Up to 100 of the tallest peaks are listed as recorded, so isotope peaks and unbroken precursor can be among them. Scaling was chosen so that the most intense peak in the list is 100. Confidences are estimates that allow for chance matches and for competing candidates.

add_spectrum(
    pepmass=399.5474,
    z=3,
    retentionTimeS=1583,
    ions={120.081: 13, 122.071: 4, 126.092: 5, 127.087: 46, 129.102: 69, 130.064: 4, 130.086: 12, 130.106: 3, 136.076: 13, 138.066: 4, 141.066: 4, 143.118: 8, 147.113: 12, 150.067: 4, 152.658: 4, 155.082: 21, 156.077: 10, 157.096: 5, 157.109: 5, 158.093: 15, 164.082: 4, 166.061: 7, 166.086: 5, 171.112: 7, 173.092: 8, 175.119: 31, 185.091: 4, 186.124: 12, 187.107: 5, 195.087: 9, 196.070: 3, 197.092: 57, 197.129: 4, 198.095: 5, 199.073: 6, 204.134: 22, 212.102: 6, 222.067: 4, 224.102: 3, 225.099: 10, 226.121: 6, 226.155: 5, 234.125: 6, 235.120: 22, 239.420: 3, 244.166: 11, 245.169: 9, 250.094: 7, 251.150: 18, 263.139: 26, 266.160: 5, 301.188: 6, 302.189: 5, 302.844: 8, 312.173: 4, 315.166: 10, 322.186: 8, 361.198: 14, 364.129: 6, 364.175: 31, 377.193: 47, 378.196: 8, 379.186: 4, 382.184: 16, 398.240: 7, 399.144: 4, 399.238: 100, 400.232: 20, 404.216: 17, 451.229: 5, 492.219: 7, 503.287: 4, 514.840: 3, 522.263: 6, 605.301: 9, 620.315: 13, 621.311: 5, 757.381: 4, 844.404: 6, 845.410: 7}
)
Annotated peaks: 147.113 (y1) | 204.134 (y2) | 404.216 (y4) | 503.287 (y5) | 251.150 (b2) | 322.186 (b3) | 451.229 (b4) | 226.121 (b4(2+)) | 522.263 (b5) | 129.102 (y1-18) | 130.086 (y1-17) | 186.124 (y2-18) | 187.107 (y2-17) | 315.166 (y3-18) | 605.301 (b6-18) | 130.106 (y1-18 M+1)
Match: LHAEATAVAEGK
Estimated probability: 0.99
Mods: none
Monoisotopic mass: 1195.6197 Da
Mass error: +0.6 ppm
Bonds covered: 8 of 11
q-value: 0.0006
Precursor neutral mass: 1195.620 Da
Residues whose order the peaks leave open: L1-H2, T6-A7, A9-E10

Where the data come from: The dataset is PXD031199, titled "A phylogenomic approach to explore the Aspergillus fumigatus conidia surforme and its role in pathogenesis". The sample: material: conidial surface peptides (trypsin shaving); medium: potato dextrose agar. Digest: trypsin. Note that the instrument was Q Exactive HF.